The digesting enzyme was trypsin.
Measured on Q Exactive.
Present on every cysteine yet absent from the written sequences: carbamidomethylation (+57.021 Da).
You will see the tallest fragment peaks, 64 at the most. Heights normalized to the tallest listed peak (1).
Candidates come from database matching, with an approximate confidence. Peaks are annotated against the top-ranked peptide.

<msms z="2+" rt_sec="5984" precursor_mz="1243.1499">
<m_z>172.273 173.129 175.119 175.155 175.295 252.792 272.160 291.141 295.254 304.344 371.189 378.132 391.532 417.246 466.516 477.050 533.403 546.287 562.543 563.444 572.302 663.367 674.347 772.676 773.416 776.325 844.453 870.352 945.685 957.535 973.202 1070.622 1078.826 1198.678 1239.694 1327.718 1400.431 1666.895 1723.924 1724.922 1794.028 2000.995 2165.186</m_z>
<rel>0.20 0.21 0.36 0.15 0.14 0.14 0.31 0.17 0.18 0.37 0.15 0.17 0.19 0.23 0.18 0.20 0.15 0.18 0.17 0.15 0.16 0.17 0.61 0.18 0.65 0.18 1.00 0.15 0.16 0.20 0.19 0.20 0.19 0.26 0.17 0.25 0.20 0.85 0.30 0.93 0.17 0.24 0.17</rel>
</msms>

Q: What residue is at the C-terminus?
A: Arginine, R.

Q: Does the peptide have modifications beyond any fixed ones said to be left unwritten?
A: Yes. Modification list: oxidation on M6.

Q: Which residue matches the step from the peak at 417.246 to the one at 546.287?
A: Delta = 129.041; match: glutamate (E) (residue mass 129.043).

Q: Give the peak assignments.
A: 173.13 (a2), 175.12 (y1), 272.16 (b3), 378.13 (internal-TM[+15.9949]E), 417.25 (y3), 546.29 (y4), 674.35 (y5), 773.42 (y6), 844.45 (y7), 957.54 (y8), 1070.62 (y9), 1198.68 (y10), 1327.72 (y11), 1666.90 (y14), 1723.92 (y15)

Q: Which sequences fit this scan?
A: SIALTM[+15.9949]EGPLEEQLLAVQELER
Estimated probability: 99%

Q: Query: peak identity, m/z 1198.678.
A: That's y10 at m/z 1198.678, in other words the last 10 residues (QLLAVQELER), charge 1+.

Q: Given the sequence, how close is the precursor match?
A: Calculation gives m/z 1243.1464, hence an error of +2.9 ppm.

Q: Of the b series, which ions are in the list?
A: b3.

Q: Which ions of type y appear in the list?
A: y1, y3, y4, y5, y6, y7, y8, y9, y10, y11, y14 and y15.